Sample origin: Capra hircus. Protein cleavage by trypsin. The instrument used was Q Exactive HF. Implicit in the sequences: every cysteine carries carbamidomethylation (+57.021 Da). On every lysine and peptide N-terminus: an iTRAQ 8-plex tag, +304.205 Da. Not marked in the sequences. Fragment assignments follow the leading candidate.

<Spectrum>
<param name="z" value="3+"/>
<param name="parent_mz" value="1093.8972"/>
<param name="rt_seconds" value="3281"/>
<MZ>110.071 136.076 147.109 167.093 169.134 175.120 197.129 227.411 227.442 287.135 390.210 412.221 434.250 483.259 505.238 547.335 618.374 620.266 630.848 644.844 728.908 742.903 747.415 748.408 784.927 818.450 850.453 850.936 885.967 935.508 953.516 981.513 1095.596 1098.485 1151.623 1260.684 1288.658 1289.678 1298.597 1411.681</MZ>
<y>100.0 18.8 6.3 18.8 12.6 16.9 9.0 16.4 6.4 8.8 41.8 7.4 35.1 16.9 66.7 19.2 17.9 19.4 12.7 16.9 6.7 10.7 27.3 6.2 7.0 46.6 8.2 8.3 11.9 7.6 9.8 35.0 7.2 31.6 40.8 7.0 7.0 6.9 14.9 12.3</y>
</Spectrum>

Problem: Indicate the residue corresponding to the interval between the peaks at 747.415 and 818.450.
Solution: Delta = 71.035; match: alanine (A) (residue mass 71.037).

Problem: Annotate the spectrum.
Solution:
175.120	y1
390.210	y3
505.238	y4
434.250	b1
547.335	b2
618.374	b3
747.415	b4
818.450	b5
981.513	b6
1151.623	b8
644.844	b9++
742.903	b11++
850.453	b13++
885.967	b14++
935.508	b15++
953.516	a6
169.134	internal PV-CO
197.129	internal PV
287.135	internal TNA
412.221	internal PVTN
110.071	immonium H
136.076	immonium Y

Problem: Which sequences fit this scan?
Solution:
1. EIAEAYLGHPVTNAVITVPAYFNDSQR [99%]

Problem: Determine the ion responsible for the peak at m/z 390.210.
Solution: That's y3 at m/z 390.210, in other words the last 3 residues (SQR), charge 1+.

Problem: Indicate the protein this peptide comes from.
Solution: Heat shock protein 70 (HSP70, H2DGR1), residues 129 to 155 (other genes whose proteins hold it: 2).

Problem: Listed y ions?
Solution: y1, y3 and y4.